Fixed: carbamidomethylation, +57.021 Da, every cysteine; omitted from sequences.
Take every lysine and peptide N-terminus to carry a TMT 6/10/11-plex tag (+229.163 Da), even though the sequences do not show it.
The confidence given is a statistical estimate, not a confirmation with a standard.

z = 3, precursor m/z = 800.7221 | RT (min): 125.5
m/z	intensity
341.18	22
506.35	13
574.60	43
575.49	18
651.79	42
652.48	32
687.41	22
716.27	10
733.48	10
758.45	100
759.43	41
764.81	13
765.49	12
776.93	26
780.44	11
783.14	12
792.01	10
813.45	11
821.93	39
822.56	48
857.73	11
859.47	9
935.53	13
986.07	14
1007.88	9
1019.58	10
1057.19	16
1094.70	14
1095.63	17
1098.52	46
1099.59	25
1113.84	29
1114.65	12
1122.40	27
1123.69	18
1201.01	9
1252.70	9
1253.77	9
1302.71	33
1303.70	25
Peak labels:
* 651.79 = y11++
* 687.41 = b4
* 716.27 = y12++
* 758.45 = y6 or b5
* 821.93 = y14++ or b13++
* 857.73 = y15++
* 859.47 = y7
* 1007.88 = b16++
* 1019.58 = y8
* 1057.19 = b17++
* 1098.52 = b8
* 1099.59 = b8 13C
* 1113.84 = b18++
* 1302.71 = y11
* 1303.70 = y11 13C
Sequence: EEAQAPDQPDACTELEVIR
Chance of being right: 90%
Modified residues: only the fixed ones | Mass error: -1.4 ppm | Backbone bonds with an ion: 8 of 18 | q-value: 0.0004 | Neutral mass: 2399.144 Da | Order taken from the database: E1-Q4, A5-D7, P9-A11, T13-E16

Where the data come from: The sample analysed here came from Mus musculus. Cleaved with trypsin. The measurements used Orbitrap Fusion Lumos as the mass spectrometer and CID for fragmentation. Fragment m/z values are accurate only to about 0.5.